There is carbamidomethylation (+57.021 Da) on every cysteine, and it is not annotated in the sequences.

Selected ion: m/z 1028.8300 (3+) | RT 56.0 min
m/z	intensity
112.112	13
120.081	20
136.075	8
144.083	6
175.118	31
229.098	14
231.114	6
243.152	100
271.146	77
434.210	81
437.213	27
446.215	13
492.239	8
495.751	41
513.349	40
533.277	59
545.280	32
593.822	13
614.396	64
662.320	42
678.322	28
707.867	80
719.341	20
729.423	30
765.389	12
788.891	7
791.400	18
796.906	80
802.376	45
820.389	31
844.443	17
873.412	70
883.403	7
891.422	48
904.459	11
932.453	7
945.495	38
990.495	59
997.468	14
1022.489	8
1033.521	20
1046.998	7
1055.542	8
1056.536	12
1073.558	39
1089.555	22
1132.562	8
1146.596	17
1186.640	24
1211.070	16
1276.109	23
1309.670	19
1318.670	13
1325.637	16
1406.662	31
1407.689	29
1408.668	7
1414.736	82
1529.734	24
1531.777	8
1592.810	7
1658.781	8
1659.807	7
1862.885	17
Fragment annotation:
imm(F): 120.081
imm(Y): 136.075
y1: 175.118
y4: 513.349
y10^2: 593.822
y5: 614.396
y12^2: 707.867
y6: 729.423
y13^2: 765.389
y7: 844.443
y8: 945.495
y17^2: 997.468
y18^2: 1046.998
y9-H2O: 1055.542
y9-NH3: 1056.536
y9: 1073.558
y10: 1186.640
y22^2: 1211.070
y25^2: 1406.662
b13-H2O: 1408.668
y12: 1414.736
y13: 1529.734
y14: 1658.781
y16: 1862.885
Matches:
* (ac)-VMYVEGTAVVMGFEDPMLQTDDTPIKR [99%]
PTMs: acetylation on the N-terminus
Mass error: +0.9 ppm
Intensity explained: 36%
Bonds covered: 16 of 26
Source protein: Ubiquitin carboxyl-terminal hydrolase MINDY-3 (MINDY3, Q9H8M7)
Residues: 397-423
Protein's organism: Homo sapiens
Neutral mass: 3083.468 Da
Residues the ladder does not order: V1-M2, Y3-E5, G6-V9, G12-F13, P16-M17, P24-K26

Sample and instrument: Sample: Homo sapiens. Proteolysis: trypsin. Precursor fragmentation: HCD.